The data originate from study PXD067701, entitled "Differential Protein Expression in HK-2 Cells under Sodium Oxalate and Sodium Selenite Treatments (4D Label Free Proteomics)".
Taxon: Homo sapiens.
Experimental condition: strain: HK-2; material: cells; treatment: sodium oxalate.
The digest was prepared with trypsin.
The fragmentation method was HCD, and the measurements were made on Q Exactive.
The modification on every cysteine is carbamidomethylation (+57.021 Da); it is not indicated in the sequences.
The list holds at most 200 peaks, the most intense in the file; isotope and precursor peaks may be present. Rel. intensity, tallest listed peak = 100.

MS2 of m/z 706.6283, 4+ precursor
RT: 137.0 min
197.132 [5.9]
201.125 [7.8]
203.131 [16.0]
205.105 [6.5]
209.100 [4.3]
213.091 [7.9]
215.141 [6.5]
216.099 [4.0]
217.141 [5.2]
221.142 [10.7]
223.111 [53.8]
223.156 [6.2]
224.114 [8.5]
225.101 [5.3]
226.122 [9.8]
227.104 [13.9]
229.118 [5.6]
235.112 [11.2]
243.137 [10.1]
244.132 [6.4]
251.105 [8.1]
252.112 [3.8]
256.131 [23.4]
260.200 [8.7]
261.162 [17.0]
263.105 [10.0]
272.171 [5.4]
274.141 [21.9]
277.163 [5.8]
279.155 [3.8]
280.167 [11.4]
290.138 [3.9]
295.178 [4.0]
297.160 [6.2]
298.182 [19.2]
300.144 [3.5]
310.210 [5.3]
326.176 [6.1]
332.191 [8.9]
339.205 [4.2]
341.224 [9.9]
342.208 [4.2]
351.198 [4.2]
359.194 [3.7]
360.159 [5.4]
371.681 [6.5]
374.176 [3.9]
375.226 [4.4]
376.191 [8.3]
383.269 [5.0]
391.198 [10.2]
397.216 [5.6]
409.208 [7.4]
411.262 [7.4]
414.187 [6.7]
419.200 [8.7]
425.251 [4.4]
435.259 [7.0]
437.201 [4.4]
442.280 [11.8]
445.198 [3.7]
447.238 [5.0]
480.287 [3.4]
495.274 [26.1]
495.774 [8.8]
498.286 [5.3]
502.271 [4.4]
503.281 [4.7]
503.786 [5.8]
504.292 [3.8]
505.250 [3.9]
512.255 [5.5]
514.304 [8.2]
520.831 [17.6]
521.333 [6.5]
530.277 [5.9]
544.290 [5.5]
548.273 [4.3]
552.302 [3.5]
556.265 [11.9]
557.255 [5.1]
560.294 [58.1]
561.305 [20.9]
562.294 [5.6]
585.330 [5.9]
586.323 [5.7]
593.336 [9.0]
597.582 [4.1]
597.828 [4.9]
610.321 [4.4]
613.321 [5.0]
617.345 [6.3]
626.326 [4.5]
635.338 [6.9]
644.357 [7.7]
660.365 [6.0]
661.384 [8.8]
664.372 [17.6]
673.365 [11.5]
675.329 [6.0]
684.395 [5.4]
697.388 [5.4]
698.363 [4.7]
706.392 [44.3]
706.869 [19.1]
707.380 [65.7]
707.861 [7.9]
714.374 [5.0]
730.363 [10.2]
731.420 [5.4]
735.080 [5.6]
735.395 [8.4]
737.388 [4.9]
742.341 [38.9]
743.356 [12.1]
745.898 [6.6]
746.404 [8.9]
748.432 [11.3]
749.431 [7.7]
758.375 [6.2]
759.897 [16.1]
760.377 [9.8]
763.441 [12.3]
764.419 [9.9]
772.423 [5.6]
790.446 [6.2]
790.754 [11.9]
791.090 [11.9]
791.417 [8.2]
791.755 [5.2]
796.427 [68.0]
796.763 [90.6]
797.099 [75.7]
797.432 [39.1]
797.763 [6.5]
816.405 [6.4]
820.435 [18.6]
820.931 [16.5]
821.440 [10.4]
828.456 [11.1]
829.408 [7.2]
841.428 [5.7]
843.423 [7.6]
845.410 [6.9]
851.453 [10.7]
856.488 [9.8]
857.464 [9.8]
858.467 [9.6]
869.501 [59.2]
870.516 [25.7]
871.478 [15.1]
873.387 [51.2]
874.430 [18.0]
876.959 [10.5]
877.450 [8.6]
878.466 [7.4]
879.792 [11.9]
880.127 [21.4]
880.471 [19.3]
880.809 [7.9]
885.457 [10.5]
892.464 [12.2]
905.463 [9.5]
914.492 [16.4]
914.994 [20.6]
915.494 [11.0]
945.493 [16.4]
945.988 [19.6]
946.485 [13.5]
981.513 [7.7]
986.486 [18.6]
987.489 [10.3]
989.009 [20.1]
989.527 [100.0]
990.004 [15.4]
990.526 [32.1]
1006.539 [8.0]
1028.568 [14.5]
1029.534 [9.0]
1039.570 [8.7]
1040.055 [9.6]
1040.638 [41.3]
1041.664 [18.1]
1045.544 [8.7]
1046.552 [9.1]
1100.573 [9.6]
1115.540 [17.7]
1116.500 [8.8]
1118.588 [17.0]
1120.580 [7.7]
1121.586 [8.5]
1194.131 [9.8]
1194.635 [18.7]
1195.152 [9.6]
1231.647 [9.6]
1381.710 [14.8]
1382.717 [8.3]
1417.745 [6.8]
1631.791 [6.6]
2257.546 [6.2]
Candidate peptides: {"SVSYPSLLSHITSSLMNHPVIPMANK": "99%"}
Modified residues: none
Error: +13.5 ppm
Explained intensity: 35%
Cleavages seen: 16 of 25
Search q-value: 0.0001
Neutral mass: 2822.484 Da
Peaks accounted for: 244.132: y2-NH3, 256.131: b3-H2O, 274.141: b3, 310.210: internal PVI, 332.191: y3, 409.208: a4, 411.262: internal PSLL, 419.200: b4-H2O, 437.201: b4, 495.274: y9-NH3^2, 495.774: y9-NH3^2 isotope, 503.786: y9^2, 504.292: y9^2 isotope, 560.294: y5, 626.326: y11^2, 673.365: y6, 730.363: b14^2, 772.423: y7, 796.427: y22^3, 796.763: y22^3 isotope, 797.099: y22^3 2nd isotope, 797.432: y22^3 3rd isotope, 843.423: b16-H2O^2, 869.501: y8, 876.959: y16^2, 879.792: y24^3, 880.127: y24^3 isotope, 945.493: y17^2, 945.988: y17^2 isotope, 946.485: y17^2 2nd isotope, 989.009: y18^2, 989.527: y9-NH3, 990.526: y9-NH3 isotope, 1006.539: y9, 1045.544: y19^2, 1120.580: y10, 1121.586: y10 isotope, 1194.131: y22^2, 1194.635: y22^2 isotope